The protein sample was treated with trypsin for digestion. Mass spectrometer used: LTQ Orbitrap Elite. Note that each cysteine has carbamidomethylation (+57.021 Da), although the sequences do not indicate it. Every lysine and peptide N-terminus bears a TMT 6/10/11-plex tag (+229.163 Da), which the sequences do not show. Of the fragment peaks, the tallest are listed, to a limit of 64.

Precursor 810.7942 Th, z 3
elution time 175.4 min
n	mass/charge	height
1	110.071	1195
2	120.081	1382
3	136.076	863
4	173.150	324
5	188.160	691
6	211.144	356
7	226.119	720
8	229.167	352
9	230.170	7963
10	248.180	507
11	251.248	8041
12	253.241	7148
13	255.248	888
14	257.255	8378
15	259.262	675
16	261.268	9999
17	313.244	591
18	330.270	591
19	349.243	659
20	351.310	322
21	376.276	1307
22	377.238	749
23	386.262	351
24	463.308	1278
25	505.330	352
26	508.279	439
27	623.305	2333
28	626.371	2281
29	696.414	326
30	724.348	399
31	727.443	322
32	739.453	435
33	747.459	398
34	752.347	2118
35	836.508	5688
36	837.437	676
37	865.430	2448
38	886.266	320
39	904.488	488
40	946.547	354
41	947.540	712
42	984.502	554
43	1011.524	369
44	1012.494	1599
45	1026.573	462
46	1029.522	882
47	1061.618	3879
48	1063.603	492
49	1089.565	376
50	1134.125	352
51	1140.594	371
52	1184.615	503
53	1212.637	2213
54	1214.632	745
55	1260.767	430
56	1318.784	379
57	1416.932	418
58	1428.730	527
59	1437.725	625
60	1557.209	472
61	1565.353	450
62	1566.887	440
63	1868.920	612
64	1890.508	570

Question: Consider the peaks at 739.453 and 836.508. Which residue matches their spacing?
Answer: The residue mass of proline (P) is 97.053, which matches the gap of 97.055.

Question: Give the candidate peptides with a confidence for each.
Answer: FMDELFKPQPLYSK [99%]

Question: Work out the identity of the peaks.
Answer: 376.276 (y1+), 463.308 (y2+), 626.371 (y3+), 739.453 (y4+), 836.508 (y5+), 1061.618 (y7+), 377.238 (b1+), 508.279 (b2+), 623.305 (b3+), 752.347 (b4+), 865.430 (b5+), 1012.494 (b6+), 946.547 (y6-H2O+), 947.540 (y6-NH3+), 349.243 (a1+), 724.348 (a4+), 837.437 (a5+), 984.502 (a6+), 747.459 (ELFK internal), 120.081 (imm F), 136.076 (imm Y), 230.170 (tag ion)

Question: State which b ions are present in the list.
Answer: b1, b2, b3, b4, b5 and b6.

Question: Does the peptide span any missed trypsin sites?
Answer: None present.

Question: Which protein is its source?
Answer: Protein OSCP1 (MGAL_10B016273, A0A8B6ETI3), residues 51 to 64.

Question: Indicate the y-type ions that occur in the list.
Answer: y1, y2, y3, y4, y5 and y7.